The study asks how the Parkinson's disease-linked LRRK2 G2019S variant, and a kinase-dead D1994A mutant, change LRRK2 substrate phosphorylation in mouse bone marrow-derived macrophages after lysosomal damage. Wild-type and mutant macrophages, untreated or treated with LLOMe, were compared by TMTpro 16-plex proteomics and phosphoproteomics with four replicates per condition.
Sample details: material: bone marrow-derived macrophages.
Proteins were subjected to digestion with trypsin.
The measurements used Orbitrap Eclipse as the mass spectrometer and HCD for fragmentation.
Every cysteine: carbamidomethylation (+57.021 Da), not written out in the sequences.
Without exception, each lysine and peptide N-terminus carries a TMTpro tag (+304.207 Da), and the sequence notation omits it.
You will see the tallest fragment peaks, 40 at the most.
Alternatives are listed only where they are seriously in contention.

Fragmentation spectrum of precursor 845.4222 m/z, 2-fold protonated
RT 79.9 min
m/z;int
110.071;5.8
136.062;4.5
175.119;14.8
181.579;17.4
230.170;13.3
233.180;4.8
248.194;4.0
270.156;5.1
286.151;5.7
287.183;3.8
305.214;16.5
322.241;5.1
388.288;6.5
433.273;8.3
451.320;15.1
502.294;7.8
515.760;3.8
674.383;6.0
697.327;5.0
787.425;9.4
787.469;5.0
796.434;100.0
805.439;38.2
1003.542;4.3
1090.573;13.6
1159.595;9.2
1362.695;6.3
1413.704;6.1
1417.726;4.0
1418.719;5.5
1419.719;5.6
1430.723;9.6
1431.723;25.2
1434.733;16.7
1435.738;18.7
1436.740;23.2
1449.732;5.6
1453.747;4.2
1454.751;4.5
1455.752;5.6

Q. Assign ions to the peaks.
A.
175.119 y(1)+
286.151 y(2)-H2O+
305.214 intact tag
433.273 b(1)+
502.294 b(2)-H3PO4+
674.383 y(6)+
787.469 y(7)+
796.434 parent-H3PO4++
1003.542 y(9)+
1090.573 y(10)+
1159.595 y(11)-H3PO4+

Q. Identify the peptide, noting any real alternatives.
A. QS[+79.9663]SSEISLAVER (0.98)